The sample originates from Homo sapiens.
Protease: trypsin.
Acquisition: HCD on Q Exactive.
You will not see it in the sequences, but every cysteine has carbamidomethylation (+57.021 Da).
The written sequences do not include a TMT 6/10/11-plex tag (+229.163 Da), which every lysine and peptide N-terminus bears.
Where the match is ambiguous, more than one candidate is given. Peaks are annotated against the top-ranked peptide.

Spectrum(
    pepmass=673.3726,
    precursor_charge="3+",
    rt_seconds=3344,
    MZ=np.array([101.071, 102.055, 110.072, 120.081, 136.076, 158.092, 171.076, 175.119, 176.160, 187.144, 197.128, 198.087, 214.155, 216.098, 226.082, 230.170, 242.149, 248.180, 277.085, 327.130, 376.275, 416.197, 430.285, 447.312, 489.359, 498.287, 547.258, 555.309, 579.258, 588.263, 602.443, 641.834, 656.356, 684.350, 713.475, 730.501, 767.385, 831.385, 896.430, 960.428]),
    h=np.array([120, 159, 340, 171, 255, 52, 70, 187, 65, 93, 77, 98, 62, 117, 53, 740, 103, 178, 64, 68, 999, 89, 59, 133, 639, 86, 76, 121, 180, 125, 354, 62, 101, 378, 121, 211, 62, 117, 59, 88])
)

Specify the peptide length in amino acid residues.
Residues: 15.

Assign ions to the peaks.
101.071 -> immonium Q, 102.055 -> immonium E, 198.087 -> int(NT-H2O), 214.155 -> int(LQ-CO), 216.098 -> int(NT), 230.170 -> whole tag, 242.149 -> int(LQ), 277.085 -> int(EM[+15.9949]), 376.275 -> y1, 489.359 -> y2, 498.287 -> b4, 555.309 -> b5, 602.443 -> y3, 656.356 -> a6, 684.350 -> b6, 713.475 -> y4-NH3, 730.501 -> y4, 767.385 -> b7-CH4SO, 831.385 -> b7, 896.430 -> b8-CH4SO, 960.428 -> b8

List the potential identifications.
{"PGGGGEM[+15.9949]ENTLQLIK": "99%"}

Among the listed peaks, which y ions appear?
y1, y2, y3 and y4.

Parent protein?
Olfactomedin-like protein 3 (OLFML3, Q9NRN5), residues 229 to 243.